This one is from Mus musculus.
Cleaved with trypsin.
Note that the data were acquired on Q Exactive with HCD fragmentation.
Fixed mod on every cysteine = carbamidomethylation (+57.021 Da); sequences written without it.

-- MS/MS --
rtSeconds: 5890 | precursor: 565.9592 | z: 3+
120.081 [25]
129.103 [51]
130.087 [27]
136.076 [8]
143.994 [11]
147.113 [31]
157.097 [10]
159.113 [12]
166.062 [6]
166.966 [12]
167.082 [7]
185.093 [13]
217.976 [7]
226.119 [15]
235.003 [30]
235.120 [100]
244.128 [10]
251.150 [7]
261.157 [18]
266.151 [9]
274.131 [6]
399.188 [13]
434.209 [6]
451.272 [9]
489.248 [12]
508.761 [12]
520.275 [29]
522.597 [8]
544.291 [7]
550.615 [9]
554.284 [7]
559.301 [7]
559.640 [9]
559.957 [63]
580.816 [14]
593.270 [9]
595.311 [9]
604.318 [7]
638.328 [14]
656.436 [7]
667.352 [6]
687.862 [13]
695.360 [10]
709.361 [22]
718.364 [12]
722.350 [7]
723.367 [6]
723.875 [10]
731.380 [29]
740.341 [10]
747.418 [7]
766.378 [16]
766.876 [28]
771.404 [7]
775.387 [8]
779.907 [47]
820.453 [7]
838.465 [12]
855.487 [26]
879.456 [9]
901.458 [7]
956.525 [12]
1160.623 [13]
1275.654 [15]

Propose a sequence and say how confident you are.
HPSVDGFTPRLPMNK
Confidence in the match: very high, 99%

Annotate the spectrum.
  120.081 imm. F
  129.103 y1-H2O
  130.087 y1-NH3
  147.113 y1
  157.097 int(PS-CO)
  167.082 int(PS-H2O)
  185.093 int(PS)
  235.120 b2
  244.128 y2-NH3
  261.157 y2
  399.188 int(PSVD)
  489.248 y4
  520.275 y14+++
  559.957 p-H2O+++
  580.816 y10++
  593.270 b6
  595.311 b11-H2O++
  604.318 b11++
  638.328 y11++
  687.862 y12++
  709.361 b13-H2O++
  718.364 b13++
  731.380 y13++
  740.341 b7
  766.378 b14-H2O++
  766.876 b14-NH3++
  771.404 y14-NH3++
  775.387 b14++
  779.907 y14++
  838.465 y7-NH3
  855.487 y7
  956.525 y8
  1160.623 y10
  1275.654 y11